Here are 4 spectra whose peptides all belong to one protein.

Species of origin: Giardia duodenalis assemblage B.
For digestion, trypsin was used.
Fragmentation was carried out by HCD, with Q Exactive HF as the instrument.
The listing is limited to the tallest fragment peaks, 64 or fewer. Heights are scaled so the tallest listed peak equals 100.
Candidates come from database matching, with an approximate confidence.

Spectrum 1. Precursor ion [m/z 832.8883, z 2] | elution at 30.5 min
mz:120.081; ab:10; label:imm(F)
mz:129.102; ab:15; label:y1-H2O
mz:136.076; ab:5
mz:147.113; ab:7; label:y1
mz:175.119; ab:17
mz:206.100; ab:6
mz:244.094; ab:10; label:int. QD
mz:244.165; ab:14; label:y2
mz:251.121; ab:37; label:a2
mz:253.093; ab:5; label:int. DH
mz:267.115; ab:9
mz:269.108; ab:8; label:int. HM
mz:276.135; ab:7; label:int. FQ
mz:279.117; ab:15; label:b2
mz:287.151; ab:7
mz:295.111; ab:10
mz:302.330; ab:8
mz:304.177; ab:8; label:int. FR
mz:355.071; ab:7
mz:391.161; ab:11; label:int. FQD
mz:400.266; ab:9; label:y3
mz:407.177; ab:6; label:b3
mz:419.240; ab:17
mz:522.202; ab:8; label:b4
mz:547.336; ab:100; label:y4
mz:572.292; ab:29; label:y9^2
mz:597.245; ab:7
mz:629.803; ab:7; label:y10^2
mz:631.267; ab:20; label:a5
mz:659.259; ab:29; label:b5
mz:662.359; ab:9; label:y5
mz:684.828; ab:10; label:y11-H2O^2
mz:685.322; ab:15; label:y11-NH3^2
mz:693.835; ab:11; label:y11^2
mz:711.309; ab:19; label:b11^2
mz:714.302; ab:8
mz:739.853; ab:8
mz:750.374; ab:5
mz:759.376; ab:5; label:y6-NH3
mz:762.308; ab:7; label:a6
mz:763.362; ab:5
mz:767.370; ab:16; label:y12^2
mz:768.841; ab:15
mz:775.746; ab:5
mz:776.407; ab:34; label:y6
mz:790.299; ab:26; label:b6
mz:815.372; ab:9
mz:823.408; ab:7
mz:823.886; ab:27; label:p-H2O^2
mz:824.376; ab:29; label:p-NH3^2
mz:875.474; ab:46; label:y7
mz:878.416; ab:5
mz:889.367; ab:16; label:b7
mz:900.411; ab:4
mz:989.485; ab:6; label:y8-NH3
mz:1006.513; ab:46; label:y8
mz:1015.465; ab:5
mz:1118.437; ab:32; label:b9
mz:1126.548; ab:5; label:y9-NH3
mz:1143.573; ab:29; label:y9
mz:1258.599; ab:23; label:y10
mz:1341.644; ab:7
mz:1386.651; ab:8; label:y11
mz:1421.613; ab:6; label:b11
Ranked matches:
#1 MFQDHMVNDFRPK	near certain

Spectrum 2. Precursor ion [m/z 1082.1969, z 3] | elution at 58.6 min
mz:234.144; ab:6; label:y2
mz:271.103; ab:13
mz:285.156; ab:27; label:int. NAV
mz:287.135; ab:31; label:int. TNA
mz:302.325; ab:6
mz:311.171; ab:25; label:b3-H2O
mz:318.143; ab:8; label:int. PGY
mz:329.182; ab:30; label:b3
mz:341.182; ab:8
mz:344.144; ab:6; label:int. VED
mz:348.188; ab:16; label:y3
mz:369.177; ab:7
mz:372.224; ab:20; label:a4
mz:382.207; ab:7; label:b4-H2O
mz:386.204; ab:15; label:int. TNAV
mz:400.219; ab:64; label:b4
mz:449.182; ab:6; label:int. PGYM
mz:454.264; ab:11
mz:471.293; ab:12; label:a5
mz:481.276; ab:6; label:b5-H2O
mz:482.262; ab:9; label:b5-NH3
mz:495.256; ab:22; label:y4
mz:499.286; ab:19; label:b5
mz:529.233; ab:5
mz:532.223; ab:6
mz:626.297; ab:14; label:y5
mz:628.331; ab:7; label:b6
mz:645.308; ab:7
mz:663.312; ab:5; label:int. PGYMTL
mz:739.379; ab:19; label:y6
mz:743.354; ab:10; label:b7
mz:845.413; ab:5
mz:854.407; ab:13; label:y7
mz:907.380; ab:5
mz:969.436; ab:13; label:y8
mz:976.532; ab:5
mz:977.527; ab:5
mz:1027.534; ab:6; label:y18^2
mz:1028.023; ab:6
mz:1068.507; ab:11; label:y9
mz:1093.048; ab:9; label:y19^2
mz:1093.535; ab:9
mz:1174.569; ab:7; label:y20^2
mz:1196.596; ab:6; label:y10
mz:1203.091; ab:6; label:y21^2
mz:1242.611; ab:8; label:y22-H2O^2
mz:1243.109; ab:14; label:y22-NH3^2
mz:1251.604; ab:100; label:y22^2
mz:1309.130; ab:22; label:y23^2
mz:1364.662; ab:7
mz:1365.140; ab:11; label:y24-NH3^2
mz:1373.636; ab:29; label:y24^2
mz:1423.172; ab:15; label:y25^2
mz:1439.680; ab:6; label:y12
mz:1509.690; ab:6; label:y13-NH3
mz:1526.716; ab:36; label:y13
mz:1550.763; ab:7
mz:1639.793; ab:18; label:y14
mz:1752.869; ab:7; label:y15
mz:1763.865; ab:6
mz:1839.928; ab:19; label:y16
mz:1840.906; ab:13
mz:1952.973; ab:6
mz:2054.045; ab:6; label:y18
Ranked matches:
#1 LTNAVEDPGYMTLSLISENKVDDLMFNSK	near certain

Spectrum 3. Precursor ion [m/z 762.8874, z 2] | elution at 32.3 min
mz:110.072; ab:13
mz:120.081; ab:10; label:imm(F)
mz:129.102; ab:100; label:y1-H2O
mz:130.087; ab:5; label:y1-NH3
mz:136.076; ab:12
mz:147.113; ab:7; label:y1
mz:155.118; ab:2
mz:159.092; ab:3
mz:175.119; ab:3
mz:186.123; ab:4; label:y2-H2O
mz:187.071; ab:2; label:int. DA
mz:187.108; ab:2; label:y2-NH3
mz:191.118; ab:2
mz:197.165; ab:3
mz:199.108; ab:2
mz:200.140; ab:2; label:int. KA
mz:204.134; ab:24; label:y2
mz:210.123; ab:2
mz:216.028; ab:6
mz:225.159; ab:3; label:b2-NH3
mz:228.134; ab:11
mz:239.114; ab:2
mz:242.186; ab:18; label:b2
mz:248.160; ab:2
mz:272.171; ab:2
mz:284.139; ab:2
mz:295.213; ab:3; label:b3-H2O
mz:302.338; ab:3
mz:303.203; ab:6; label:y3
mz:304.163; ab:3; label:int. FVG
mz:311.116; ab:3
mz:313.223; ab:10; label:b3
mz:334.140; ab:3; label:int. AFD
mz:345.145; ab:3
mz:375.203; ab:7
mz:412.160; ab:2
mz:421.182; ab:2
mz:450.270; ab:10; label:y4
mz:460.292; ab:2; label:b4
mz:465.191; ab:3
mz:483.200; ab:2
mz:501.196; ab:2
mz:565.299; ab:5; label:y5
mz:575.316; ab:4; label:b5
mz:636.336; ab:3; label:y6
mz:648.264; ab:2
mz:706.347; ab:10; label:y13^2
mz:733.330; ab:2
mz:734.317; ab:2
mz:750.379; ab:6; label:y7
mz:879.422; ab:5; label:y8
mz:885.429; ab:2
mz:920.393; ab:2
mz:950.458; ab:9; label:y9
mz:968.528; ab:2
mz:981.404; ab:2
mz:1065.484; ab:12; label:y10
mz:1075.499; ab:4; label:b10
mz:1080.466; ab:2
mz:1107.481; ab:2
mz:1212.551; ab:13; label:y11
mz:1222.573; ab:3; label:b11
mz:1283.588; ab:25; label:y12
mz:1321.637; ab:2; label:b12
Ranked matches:
#1 LKAFDAENADFVGK	near certain

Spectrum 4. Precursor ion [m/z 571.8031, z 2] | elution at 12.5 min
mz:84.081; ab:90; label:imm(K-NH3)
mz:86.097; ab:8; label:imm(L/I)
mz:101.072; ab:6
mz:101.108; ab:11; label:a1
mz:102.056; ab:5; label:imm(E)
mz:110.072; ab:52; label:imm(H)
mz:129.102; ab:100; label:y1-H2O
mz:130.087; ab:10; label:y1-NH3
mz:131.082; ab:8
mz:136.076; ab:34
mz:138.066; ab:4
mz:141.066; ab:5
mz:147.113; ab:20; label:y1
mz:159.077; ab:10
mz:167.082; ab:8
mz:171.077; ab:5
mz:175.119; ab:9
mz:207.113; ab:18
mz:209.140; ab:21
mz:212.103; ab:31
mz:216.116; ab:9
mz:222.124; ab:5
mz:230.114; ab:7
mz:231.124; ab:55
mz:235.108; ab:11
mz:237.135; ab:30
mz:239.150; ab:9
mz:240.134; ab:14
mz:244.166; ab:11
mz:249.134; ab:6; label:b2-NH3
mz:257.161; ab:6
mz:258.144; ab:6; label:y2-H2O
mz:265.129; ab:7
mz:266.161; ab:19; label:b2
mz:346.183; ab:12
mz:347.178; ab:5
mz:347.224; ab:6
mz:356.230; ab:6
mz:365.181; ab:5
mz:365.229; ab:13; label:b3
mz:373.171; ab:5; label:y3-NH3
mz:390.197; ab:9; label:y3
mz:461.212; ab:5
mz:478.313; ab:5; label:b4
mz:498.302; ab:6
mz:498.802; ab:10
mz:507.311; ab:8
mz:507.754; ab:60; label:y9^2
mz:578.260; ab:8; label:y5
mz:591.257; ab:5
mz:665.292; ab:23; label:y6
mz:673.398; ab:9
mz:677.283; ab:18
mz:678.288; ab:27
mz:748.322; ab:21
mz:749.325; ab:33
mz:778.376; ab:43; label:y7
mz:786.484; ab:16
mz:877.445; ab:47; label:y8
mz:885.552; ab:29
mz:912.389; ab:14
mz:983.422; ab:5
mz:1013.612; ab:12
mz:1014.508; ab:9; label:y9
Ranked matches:
#1 KHVISGMNEK	near certain
Probable co-eluting peptide: ASAYASEDNGR (2+, m/z 570.75): b2 159.077, y1 175.119, b3 230.114, y3 346.183, y4 461.212, y6 677.283, y7 748.322

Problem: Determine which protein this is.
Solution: Gamma giardin (QR46_3560, A0A132NQX6).

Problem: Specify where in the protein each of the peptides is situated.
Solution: LTNAVEDPGYMTLSLISENKVDDLMFNSK (31-59), MFQDHMVNDFRPK (60-72), LKAFDAENADFVGK (143-156), KHVISGMNEK (231-240).

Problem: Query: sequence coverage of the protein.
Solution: Covered: 66 of 311 residues = 21%.